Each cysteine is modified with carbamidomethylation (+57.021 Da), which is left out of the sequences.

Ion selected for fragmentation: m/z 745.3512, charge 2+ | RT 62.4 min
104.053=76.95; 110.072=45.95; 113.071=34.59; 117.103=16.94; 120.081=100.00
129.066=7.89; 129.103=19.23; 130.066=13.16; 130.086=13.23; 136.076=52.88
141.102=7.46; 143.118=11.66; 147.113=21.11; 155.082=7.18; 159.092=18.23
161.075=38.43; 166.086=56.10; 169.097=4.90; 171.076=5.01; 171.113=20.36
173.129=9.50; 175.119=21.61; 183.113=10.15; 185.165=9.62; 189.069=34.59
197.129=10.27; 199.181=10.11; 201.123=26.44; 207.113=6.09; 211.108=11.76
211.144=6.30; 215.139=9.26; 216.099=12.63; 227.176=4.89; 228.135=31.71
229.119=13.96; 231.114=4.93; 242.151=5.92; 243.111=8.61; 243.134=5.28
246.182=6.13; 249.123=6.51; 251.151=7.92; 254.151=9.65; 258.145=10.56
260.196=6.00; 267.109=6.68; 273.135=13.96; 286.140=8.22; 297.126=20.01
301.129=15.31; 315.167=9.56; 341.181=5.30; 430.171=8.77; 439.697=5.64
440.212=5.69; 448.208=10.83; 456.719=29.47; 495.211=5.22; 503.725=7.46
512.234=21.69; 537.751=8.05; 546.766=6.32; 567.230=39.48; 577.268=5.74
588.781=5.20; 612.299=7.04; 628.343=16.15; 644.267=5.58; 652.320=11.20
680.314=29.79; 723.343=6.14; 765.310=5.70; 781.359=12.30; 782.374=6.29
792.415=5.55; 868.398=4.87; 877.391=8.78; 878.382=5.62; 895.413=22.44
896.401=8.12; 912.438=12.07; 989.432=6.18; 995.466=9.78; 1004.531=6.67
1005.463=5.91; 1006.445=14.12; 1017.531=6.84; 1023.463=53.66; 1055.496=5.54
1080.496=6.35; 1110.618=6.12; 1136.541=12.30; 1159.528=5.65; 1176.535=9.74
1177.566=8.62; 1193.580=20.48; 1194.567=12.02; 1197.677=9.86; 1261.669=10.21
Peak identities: 104.053 = Imm-M, 110.072 = Imm-H, 120.081 = Imm-F, 143.118 = internal-IG-CO, 159.092 = Imm-W, 161.075 = internal-GM-CO, 166.086 = y1, 171.113 = internal-IG, 189.069 = internal-GM, 197.129 = internal-IT-H2O, 215.139 = internal-IT, 216.099 = internal-TN, 242.151 = internal-QI, 251.151 = internal-HI, 267.109 = internal-EH, 273.135 = a2, 297.126 = y2, 301.129 = b2, 430.171 = b3, 439.697 = b7-NH3^2, 448.208 = b7^2, 503.725 = b8-NH3^2, 512.234 = b8^2, 567.230 = b4, 588.781 = b10-NH3^2, 652.320 = a5, 680.314 = b5, 781.359 = b6, 877.391 = b7-H2O, 878.382 = b7-NH3, 895.413 = b7, 995.466 = a8, 1005.463 = b8-H2O, 1006.445 = b8-NH3, 1023.463 = b8, 1136.541 = b9, 1176.535 = b10-NH3, 1193.580 = b10
Leading candidate: NWEHITNQIGMF
Certainty: high
Mods: none | Molecular formula: C67H96N18O19S | Matched intensity: 55% | Backbone bonds with an ion: 10 of 11 | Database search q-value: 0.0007 | Specificity: one end was not made by the enzyme | Residues the ladder does not order: N1-W2

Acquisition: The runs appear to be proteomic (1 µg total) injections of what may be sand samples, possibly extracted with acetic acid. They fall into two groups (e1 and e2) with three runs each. Proteins were digested with trypsin. Fragmentation method: HCD.